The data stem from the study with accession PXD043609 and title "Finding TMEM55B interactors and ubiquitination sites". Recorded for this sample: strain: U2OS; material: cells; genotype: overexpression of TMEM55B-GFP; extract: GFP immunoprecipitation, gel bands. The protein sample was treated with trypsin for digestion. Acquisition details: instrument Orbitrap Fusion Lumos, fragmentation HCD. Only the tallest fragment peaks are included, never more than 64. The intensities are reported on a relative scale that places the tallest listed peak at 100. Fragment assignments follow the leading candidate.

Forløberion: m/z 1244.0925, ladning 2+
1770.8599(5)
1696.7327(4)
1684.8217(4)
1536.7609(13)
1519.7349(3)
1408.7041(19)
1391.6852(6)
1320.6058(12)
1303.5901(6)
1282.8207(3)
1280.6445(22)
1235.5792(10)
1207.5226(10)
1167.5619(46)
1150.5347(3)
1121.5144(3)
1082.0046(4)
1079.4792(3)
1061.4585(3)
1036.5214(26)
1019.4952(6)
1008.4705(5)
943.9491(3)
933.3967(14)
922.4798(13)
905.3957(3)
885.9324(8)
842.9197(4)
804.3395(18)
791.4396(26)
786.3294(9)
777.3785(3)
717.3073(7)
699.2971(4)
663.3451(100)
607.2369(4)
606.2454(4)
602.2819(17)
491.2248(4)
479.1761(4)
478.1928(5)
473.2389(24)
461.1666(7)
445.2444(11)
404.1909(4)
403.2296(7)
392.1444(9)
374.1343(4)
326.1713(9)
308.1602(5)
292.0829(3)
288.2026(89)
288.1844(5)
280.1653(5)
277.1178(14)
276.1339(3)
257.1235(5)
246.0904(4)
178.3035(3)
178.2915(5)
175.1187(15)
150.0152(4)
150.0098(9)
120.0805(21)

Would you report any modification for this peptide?
Yes: cyclisation to pyroglutamate on the N-terminus.

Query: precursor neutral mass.
In daltons, 2486.170, from (m/z − 1.00728) × 2.

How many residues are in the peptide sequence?
20 residues long.

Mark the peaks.
ion	m/z
y5	663.3451
y2	288.2026
y9	1167.5619
y8	1036.5214
y6	791.4396
b4	473.2389
y10	1280.6445
Imm-F	120.0805
y11	1408.7041
b7	804.3395
b5	602.2819
y1	175.1187
internal FE	277.1178
b8-H2O	933.3967
y12	1536.7609
y7	922.4798
b11	1320.6058
a4	445.2444
p-NH3^2+	1235.5792
b10	1207.5226
b7-H2O	786.3294
b3	326.1713
internal FED	392.1444
y14^2+	885.9324
y3	403.2296
b6	717.3073
y8-NH3	1019.4952
y11-NH3	1391.6852
b11-NH3	1303.5901
internal DSFQ	478.1928
y14	1770.8599
b3-H2O	308.1602
internal QQ	257.1235
b14	1696.7327
internal SFQQ	491.2248
internal MN	246.0904
b6-H2O	699.2971
internal FED-H2O	374.1343
internal FQQ	404.1909
internal FEDS	479.1761
y9-NH3	1150.5347
y12-NH3	1519.7349
b9-H2O	1061.4585
internal FQ	276.1339

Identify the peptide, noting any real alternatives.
{"(pyro)-QTLFEDSFQQIMNMKPYDLR": "99%"}

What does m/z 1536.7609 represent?
m/z 1536.7609 = y12; the last 12 residues (QQIMNMKPYDLR), charge 1+.

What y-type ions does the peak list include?
y1, y2, y3, y5, y6, y7, y8, y9, y10, y11, y12 and y14.